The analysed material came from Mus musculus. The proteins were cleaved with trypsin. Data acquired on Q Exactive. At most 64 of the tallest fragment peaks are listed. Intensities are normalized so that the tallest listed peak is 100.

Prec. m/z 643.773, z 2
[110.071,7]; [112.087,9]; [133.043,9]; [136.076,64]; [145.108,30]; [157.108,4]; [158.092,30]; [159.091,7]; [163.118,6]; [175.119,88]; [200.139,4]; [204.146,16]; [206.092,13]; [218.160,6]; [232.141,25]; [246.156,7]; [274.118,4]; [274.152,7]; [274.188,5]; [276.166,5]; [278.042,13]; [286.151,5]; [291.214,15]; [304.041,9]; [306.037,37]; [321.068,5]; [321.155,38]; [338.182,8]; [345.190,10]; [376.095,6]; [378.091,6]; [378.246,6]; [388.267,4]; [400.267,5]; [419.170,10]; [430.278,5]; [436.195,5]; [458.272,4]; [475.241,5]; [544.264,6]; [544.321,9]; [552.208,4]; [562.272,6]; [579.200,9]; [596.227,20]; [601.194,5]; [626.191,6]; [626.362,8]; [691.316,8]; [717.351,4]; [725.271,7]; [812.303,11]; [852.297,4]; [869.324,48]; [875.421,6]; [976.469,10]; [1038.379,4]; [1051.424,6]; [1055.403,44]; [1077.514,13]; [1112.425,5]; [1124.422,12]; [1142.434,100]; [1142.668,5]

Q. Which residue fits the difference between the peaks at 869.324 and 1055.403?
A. Gap of 186.079 observed, consistent with residue mass 186.079 for tryptophan (W).

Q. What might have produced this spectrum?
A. [+144.1021]-SWGSEC[+57.0215]C[+57.0215]TR
Confidence in the match: 99%

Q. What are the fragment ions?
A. 175.119 (y1); 276.166 (y2); 436.195 (y3); 596.227 (y4); 725.271 (y5); 812.303 (y6); 869.324 (y7); 1055.403 (y8); 232.141 (b1); 475.241 (b3); 562.272 (b4); 691.316 (b5); 1112.425 (b8); 157.108 (y1-H2O); 158.092 (y1-NH3); 419.170 (y3-NH3); 579.200 (y4-NH3); 852.297 (y7-NH3); 1038.379 (y8-NH3); 544.264 (b4-H2O); 204.146 (a1); 321.068 (internal-C[+57.0215]C[+57.0215]); 112.087 (immonium R-NH3); 133.043 (immonium C(cam)); 159.091 (immonium W); 145.108 (intact tag)